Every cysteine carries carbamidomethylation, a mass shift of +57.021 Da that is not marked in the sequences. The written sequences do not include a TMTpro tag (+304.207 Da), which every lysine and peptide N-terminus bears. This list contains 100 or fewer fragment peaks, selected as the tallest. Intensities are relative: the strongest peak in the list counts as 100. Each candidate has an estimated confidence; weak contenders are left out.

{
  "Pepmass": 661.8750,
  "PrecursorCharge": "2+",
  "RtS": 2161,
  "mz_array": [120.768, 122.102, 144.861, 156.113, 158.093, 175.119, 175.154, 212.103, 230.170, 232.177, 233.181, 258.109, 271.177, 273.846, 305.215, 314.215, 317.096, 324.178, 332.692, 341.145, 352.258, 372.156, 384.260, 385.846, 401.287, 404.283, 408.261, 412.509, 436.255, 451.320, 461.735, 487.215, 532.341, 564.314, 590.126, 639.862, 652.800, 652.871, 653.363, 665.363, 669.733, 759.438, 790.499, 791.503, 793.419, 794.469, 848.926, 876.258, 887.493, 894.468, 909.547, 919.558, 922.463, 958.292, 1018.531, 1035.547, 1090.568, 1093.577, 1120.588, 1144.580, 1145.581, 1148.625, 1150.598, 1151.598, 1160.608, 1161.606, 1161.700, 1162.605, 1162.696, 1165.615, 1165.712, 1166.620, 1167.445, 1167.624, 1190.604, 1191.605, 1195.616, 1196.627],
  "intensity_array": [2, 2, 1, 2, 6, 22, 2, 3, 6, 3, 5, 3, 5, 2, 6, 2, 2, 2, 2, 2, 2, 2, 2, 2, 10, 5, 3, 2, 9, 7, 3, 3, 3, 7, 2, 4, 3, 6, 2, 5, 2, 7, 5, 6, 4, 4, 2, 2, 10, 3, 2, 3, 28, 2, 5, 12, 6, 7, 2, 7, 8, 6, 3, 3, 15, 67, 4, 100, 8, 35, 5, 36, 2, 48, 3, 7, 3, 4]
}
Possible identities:
  MQTQEILR (high, 99%)
Elemental formula: C50[13C]7H100N14[15N]2O17S
Precursor mass error: +0.4 ppm
Explained intensity: 25%
Cleavages seen: 7 of 7
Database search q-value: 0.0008
Source protein: Long-chain-fatty-acid--CoA ligase 6 (Acsl6, Q91WC3)
Peak identities: 158.093 = y1-NH3; 175.119 = y1; 271.177 = y2-NH3; 305.215 = whole tag; 384.260 = y3-NH3; 401.287 = y3; 408.261 = a1; 436.255 = b1; 487.215 = internal-QTQE; 564.314 = b2; 652.871 = precursor-H2O^2+; 653.363 = precursor-NH3^2+; 665.363 = b3; 759.438 = y6; 793.419 = b4; 887.493 = y7; 894.468 = a5; 922.463 = b5; 1035.547 = b6; 1148.625 = b7

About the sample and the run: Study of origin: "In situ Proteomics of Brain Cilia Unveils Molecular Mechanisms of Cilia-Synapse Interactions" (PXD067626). The sample analysed here came from Mus musculus. Sample details: extract: streptavidin-enriched biotinylated proteins; fraction: fraction 6. Digestion: trypsin. MS2 fragmentation method: HCD.